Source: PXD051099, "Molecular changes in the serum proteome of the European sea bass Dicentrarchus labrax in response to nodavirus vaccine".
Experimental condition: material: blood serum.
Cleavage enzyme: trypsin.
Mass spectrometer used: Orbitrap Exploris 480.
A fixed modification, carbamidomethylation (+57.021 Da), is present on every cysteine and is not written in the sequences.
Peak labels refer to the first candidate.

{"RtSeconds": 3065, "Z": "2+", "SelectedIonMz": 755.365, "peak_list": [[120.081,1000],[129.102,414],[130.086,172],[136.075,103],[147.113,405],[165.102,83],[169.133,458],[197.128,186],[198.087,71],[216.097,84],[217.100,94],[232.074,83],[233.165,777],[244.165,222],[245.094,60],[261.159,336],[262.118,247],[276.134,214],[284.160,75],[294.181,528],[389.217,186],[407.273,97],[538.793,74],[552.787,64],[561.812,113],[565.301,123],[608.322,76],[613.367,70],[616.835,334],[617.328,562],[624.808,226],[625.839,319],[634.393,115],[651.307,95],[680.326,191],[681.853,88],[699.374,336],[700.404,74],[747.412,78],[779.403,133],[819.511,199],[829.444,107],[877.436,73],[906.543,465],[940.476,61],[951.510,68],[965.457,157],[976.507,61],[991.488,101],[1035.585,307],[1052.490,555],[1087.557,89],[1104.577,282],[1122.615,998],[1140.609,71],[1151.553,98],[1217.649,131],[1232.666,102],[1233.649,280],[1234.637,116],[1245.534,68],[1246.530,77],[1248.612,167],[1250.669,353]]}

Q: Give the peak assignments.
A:
mz,ion
147.11,y1+
244.17,y2+
565.30,y5+
680.33,y6+
965.46,y9+
1052.49,y10+
1151.55,y11+
1248.61,y12+
624.81,y12++
262.12,b2+
129.10,y1-H2O+
130.09,y1-NH3+
389.22,y3-H2O+
245.09,b2-NH3+
284.16,PVS internal
120.08,F immonium
136.08,Y immonium

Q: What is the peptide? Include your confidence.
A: FNPVSGEVN[Deamidated]GTYPK
P(correct): 99%

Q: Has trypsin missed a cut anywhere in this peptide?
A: No.